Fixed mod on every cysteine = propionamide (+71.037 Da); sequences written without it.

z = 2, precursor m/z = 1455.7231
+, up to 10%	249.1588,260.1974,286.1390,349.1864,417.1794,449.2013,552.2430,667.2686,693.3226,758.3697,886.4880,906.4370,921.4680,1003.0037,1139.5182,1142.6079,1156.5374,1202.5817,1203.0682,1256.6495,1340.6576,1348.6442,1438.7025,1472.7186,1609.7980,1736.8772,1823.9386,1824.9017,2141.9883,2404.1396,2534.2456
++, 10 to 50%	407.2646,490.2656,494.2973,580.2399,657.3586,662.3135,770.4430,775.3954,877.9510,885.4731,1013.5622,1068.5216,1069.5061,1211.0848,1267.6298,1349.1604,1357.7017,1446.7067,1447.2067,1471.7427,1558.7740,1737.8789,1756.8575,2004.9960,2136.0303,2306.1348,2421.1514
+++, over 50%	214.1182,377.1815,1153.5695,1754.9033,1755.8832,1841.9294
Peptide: NVYIN[Deamidated]GIMYSPVSNTNEKDIYSFLK
Estimated confidence: high
Close rivals: -
Chemical formula: C132H200N30O42S
Theoretical neutral mass: 2909.4157 Da
Matched intensity: 83%
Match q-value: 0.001
Observed mass: 2909.432 Da
Residues whose order the peaks leave open: N1-V2, P11-V12, L24-K25
Labelled peaks:
| m/z | ion |
|---|---|
| 260.1974 | y(2) |
| 407.2646 | y(3) |
| 494.2973 | y(4) |
| 657.3586 | y(5) |
| 770.4430 | y(6) |
| 885.4731 | y(7) |
| 1013.5622 | y(8) |
| 1142.6079 | y(9) |
| 1256.6495 | y(10) |
| 1357.7017 | y(11) |
| 1471.7427 | y(12) |
| 1558.7740 | y(13) |
| 1754.9033 | y(15) |
| 877.9510 | y(15) 2+ |
| 1841.9294 | y(16) |
| 921.4680 | y(16) 2+ |
| 2004.9960 | y(17) |
| 1003.0037 | y(17) 2+ |
| 2136.0303 | y(18) |
| 1068.5216 | y(18) 2+ |
| 2306.1348 | y(20) |
| 1153.5695 | y(20) 2+ |
| 2421.1514 | y(21) |
| 1211.0848 | y(21) 2+ |
| 2534.2456 | y(22) |
| 1267.6298 | y(22) 2+ |
| 1349.1604 | y(23) 2+ |
| 214.1182 | b(2) |
| 377.1815 | b(3) |
| 490.2656 | b(4) |
| 662.3135 | b(6) |
| 775.3954 | b(7) |
| 906.4370 | b(8) |
| 1069.5061 | b(9) |
| 1156.5374 | b(10) |
| 1736.8772 | y(15)-H2O |
| 1737.8789 | y(15)-NH3 |
| 1824.9017 | y(16)-NH3 |
| 2404.1396 | y(21)-NH3 |
| 1202.5817 | y(21)-NH3 2+ |
| 758.3697 | b(7)-NH3 |
| 1139.5182 | b(10)-NH3 |
| 349.1864 | a(3) |
| 1446.7067 | prec-H2O 2+ |
| 1447.2067 | prec-NH3 2+ |
| 286.1390 | internal-IN[Deamidated]G |
| 417.1794 | internal-N[Deamidated]GIM |
| 449.2013 | internal-YIN[Deamidated]G |

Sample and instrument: Digestion was done with trypsin. The instrument in this experiment was Orbitrap Exploris 240; ions were fragmented by HCD.